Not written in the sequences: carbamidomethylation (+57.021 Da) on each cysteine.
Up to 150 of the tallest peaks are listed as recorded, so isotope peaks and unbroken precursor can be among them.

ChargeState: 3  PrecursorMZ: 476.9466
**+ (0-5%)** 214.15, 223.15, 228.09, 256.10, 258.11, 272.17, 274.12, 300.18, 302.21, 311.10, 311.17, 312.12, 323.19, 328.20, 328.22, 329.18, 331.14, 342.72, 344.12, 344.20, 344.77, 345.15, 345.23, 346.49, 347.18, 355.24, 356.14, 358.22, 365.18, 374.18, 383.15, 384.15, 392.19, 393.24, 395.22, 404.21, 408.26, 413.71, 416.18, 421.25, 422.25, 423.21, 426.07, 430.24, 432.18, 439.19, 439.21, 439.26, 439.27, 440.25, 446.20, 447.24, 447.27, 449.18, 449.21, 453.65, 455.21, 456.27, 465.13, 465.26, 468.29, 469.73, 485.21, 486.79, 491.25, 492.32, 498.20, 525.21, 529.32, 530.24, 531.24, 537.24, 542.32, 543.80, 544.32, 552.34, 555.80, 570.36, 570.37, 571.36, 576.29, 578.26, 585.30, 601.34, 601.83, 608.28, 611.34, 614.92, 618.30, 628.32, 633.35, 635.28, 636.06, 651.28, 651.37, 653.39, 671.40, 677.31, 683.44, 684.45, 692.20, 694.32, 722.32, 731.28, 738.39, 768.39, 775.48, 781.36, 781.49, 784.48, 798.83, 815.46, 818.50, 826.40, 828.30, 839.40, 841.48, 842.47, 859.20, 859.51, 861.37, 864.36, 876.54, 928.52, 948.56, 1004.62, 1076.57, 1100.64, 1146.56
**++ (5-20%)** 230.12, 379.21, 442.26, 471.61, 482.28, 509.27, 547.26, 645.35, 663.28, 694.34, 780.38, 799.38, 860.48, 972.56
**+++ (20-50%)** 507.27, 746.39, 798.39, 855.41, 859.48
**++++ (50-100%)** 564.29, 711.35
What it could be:
* KVTQIITYHLGR | 98%
Formula: C65H109N19O17
Calculated mass: 1427.8249 Da
Matched intensity: 20%
Stretches of unproven order: K1-V2, L10-R12
Peak labels: 328.20 y3-NH3, 345.23 y3, 365.18 y6-NH3 2+, 430.24 y7 2+, 439.27 b4-H2O, 440.25 b4-NH3, 465.26 y4-NH3, 482.28 y4, 486.79 y8 2+, 552.34 b5-H2O, 570.36 b5, 571.36 b5 13C, 601.34 y10 2+, 628.32 y5-NH3, 645.35 y5, 683.44 b6, 684.45 b6 13C, 746.39 y6, 841.48 y7-H2O, 842.47 y7-NH3, 859.48 y7, 860.48 y7 13C, 972.56 y8, 1100.64 y9

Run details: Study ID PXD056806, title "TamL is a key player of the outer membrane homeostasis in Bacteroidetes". Organism(s): Flavobacterium johnsoniae. Peptides were generated by digestion with trypsin. Measured on timsTOF Pro.